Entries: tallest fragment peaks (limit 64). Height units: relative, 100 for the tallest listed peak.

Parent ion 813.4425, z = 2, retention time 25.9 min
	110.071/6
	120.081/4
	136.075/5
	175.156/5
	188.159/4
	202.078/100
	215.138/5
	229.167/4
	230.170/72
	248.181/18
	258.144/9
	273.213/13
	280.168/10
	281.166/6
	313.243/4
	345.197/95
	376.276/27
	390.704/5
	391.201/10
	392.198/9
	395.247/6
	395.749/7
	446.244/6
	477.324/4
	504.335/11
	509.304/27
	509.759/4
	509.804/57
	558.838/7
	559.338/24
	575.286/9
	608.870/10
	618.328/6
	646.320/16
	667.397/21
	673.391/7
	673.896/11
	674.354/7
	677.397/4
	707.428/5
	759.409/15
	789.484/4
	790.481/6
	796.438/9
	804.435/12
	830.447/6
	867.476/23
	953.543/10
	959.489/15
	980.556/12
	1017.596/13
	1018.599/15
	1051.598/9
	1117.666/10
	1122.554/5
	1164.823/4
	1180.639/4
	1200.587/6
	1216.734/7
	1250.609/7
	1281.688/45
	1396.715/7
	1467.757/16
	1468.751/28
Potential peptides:
1. (tmt)-N(deam)TEAIAEYQK(tmt) 0.65
2. (tmt)-N(deam)TEALAEYQK(tmt) 0.35
Peak annotations under the best match:
y1	376.276
y2	504.335
y3	667.397
y4	796.438
y5	867.476
y6	980.556
y7	1051.598
y8	1180.639
y9	1281.688
b1	345.197
b2	446.244
b3	575.286
b4	646.320
b5	759.409
b6	830.447
b7	959.489
b8	1122.554
b9	1250.609
a4	618.328
parent-H2O^2+	804.435
immonium Y	136.075
tag ion	230.170

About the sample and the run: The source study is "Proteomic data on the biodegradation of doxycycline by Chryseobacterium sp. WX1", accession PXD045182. Sample organism: Chryseobacterium sp. P567. Conditions of this sample: strain: WX1; material: cells; time: 24 h; medium: doxycycline degradation medium. The protease used was trypsin. Acquisition: HCD on Orbitrap Exploris 480.